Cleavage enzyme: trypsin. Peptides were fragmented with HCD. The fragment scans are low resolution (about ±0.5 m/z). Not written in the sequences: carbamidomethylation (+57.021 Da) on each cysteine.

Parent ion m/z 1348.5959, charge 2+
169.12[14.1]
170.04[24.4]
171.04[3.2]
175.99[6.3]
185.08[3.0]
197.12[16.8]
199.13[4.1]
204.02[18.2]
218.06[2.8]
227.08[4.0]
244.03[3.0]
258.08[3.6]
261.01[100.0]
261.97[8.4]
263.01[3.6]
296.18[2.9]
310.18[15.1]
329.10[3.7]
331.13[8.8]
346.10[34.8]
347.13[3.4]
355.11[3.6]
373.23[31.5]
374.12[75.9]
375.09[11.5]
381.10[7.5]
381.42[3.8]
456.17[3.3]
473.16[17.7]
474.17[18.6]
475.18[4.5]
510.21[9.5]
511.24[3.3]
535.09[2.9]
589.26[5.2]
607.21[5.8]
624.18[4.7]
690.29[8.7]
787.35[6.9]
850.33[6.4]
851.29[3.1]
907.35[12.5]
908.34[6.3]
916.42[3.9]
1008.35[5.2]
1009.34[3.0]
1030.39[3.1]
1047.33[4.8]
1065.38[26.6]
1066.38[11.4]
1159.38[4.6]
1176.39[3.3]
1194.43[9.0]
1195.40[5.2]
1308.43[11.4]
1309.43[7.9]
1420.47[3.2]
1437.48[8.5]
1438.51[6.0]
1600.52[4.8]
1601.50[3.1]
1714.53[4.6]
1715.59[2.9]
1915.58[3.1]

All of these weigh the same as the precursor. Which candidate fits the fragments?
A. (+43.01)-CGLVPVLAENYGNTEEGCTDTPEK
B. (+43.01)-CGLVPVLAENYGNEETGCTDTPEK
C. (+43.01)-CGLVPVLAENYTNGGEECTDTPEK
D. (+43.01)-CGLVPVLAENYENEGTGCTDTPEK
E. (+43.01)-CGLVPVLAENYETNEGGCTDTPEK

The answer is D. Matched b and y ion counts: 13 for A, 14 for B, 12 for C, 17 for D and 14 for E.

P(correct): 0.90
What each peak is: 175.99 a1, 204.02 b1, 244.03 b2-NH3, 258.08 y2-H2O, 261.01 b2, 346.10 a3, 355.11 y3-H2O, 373.23 y3, 374.12 b3, 375.09 b3 iso1, 473.16 b4, 474.17 y4, 475.18 y4 iso1, 589.26 y5, 690.29 y6, 850.33 y7, 851.29 y7 iso1, 907.35 y8, 908.34 y8 iso1, 1008.35 y9, 1009.34 y9 iso1, 1047.33 y10-H2O, 1065.38 y10, 1066.38 y10 iso1, 1176.39 y11-H2O, 1194.43 y11, 1195.40 y11 iso1, 1308.43 y12, 1309.43 y12 iso1, 1420.47 y13-NH3, 1437.48 y13, 1438.51 y13 iso1, 1600.52 y14, 1601.50 y14 iso1, 1714.53 y15, 1715.59 y15 iso1